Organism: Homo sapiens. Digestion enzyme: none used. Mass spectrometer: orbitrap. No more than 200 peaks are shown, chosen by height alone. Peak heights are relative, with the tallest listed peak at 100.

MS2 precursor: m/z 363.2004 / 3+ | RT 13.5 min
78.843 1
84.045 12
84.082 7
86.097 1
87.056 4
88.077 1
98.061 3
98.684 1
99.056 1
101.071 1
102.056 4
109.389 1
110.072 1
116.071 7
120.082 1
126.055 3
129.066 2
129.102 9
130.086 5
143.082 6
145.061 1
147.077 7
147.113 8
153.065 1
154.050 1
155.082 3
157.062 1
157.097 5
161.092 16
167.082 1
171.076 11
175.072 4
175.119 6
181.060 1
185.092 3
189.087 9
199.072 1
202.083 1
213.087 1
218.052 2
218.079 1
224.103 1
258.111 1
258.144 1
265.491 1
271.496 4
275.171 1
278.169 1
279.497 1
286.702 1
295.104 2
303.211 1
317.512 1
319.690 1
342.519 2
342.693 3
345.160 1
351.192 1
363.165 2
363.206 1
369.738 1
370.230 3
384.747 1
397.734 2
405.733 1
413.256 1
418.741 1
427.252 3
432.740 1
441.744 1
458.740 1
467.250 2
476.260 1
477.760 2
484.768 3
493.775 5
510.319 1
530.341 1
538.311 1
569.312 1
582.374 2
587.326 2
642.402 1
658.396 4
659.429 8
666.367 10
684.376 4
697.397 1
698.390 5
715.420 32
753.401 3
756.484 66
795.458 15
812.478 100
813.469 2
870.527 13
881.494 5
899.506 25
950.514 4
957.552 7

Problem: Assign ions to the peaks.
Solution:
ion	m/z
y7	812.478
y6	715.420
y8	899.506
a2	161.092
y7-NH3	795.458
imm(Q-NH3)	84.045
b2-H2O	171.076
int PGQRVQ	666.367
b2	189.087
y1-H2O	129.102
y1	147.113
imm(K-NH3)	84.082
int SS-CO	147.077
int SP-CO	157.097
y6-NH3	698.390
y1-NH3	130.086
y8-H2O	881.494
y9^2	493.775
int SS	175.072
y7^3	271.496
y5	658.396
int SP	185.092
y9-H2O^2	484.768
int PG	155.082
imm(Q)	101.071
y4	530.341
int SS-H2O	157.062
y2-NH3	258.144
b3-H2O	258.111
int SP-H2O	167.082
y2	275.171
int PGQRV	538.311
y8-NH3^2	441.744

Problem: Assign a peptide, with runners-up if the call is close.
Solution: TSSPGQRVQK
Chance of being right: 0.99
Alternative assignments: none close